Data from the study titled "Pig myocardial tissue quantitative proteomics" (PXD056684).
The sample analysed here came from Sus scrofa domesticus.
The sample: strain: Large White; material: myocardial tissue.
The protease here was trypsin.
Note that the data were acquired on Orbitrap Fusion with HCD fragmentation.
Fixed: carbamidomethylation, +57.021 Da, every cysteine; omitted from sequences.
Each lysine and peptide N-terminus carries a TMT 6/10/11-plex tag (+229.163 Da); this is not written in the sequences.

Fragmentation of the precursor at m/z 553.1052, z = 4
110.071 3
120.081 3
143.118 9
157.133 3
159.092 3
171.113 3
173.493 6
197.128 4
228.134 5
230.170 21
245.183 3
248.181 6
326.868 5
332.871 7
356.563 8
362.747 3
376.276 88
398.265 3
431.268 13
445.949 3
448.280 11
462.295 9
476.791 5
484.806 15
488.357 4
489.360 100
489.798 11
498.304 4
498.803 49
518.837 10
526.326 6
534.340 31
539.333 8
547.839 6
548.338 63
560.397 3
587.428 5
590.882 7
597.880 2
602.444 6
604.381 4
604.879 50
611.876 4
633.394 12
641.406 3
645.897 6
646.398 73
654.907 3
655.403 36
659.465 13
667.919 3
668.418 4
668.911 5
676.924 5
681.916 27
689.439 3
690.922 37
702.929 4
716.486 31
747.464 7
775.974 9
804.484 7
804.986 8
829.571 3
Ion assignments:
376.276: y(1)
489.360: y(2)
245.183: y(2)++
602.444: y(3)
659.465: y(4)
716.486: y(5)
829.571: y(6)
587.428: b(1)
362.747: b(2)++
448.280: b(4)++
498.803: b(5)++
332.871: b(5)+++
548.338: b(6)++
604.879: b(7)++
655.403: b(8)++
690.922: b(9)++
747.464: b(10)++
775.974: b(11)++
804.484: b(12)++
489.798: b(5)-H2O++
539.333: b(6)-H2O++
646.398: b(8)-H2O++
681.916: b(9)-H2O++
143.118: int(LG-CO)
171.113: int(LG)
228.134: int(LGG)
110.071: immonium H
230.170: intact tag
804.986: b(12)++ M+1
Ranked matches: {"KHGNTVLTALGGILK": 0.99}
Modified residues: only the fixed ones
Elemental formula: C92[13C]12H180N23[15N]3O25
Mass error: -0.4 ppm
Explained intensity: 77%
Backbone bonds with an ion: 13 of 14
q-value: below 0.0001
Observed mass: 2208.392 Da